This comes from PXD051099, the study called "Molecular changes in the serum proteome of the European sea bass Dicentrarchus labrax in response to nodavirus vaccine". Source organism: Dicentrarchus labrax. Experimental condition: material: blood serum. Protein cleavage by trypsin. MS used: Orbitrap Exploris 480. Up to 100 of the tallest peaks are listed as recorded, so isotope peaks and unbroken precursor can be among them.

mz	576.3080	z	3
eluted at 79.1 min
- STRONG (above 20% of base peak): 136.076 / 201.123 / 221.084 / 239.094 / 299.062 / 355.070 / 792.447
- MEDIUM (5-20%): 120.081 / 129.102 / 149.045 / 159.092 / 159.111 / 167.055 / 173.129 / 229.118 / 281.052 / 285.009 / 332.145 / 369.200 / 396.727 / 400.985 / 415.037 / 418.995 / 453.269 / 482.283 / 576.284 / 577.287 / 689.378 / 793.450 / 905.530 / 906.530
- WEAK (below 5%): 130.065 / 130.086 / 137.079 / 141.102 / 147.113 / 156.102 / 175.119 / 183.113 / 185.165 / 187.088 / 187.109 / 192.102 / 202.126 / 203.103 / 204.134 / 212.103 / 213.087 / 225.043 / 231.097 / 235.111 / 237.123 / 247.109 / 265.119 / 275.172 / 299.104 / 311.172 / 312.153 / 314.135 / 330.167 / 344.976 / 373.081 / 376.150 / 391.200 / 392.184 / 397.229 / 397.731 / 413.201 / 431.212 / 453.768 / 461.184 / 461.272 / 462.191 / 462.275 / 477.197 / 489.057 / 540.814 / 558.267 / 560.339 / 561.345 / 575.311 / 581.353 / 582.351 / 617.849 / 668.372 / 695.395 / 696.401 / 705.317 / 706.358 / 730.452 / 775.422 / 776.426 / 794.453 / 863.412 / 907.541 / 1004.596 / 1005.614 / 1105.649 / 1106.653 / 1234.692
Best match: DLYTETVLPNVLGHR
Confidence in the match: very high, 99%
Mods: none
Molecular formula: C77H123N21O24
Monoisotopic mass: 1725.9050 Da
Error: -1.6 ppm
Intensity explained: 43%
From protein: FZ domain-containing protein (LOC127366462, A0A8C4H0P9)
Location: 277-291
Observed mass: 1725.902 Da
Residues the ladder does not order: D1-L2, G13-H14
Matched peaks:
792.447 → y7
201.123 → a2
136.076 → immonium Y
793.450 → y7 isotope
905.530 → y8
229.118 → b2
396.727 → y7^2+
482.283 → y4
369.200 → y3
906.530 → y8 isotope
453.269 → y8^2+
332.145 → int(TET)
175.119 → y1
202.126 → a2 isotope
314.135 → int(TET-H2O)
397.229 → y7^2+ isotope
1004.596 → y9
794.453 → y7 2nd isotope
695.395 → y6
137.079 → immonium Y isotope
1105.649 → y10
581.353 → y5
1234.692 → y11
1106.653 → y10 isotope
775.422 → y7-NH3
330.167 → int(ETV)
431.212 → int(TETV)
311.172 → int(PNV)
312.153 → int(ETV-H2O)
453.768 → y8^2+ isotope
696.401 → y6 isotope
907.541 → y8 2nd isotope
392.184 → b3
668.372 → y12^2+
776.426 → y7-NH3 isotope
617.849 → y11^2+
582.351 → y5 isotope
397.731 → y7^2+ 2nd isotope